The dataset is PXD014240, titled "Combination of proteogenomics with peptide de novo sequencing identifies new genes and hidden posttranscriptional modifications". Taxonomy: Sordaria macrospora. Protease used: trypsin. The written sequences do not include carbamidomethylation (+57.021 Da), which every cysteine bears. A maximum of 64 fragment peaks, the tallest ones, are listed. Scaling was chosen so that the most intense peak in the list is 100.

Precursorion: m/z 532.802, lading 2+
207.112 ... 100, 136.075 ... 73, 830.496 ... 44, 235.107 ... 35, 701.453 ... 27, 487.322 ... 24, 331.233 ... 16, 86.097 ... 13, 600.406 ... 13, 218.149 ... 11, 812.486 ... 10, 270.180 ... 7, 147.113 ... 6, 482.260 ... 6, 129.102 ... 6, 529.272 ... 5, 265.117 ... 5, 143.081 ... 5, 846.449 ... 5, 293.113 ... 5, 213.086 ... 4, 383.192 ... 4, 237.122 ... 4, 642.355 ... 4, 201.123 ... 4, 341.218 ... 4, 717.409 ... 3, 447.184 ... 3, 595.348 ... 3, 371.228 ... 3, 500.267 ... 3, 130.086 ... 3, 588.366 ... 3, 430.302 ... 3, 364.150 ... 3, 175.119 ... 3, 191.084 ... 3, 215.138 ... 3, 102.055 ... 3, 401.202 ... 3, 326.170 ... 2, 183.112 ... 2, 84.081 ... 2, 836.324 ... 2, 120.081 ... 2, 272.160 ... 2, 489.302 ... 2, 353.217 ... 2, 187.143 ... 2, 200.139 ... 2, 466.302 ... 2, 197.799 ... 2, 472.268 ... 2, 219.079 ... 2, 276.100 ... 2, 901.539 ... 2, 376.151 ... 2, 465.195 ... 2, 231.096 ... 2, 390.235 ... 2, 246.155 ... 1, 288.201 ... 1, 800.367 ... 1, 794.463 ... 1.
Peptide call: AYETIGVLAK (0.99)
PTMs: none | Molecular formula: C49H81N11O15 | Monoisotopic mass: 1063.5914 Da | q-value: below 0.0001 | From protein: ECM29 protein (SMACR_01454, A0A8S8ZUE5) | Residues: 402-411 | Neutral mass: 1063.589 Da
Peak assignments:
a2 207.112
imm(Y) 136.075
y8 830.496
b2 235.107
y7 701.453
y5 487.322
y3 331.233
imm(L/I) 86.097
y6 600.406
y2 218.149
y8-H2O 812.486
int(IGV) 270.180
y1 147.113
y1-H2O 129.102
int(YE-CO) 265.117
int(YE) 293.113
int(ET-H2O) 213.086
y2-NH3 201.123
int(GVLA) 341.218
b4-H2O 447.184
int(TIGV) 371.228
y1-NH3 130.086
y4 430.302
b3 364.150
int(TI) 215.138
imm(E) 102.055
int(ETIG) 401.202
imm(K-NH3) 84.081
int(TIG) 272.160
int(TI-CO) 187.143
y2-H2O 200.139
b4 465.195
int(ET) 231.096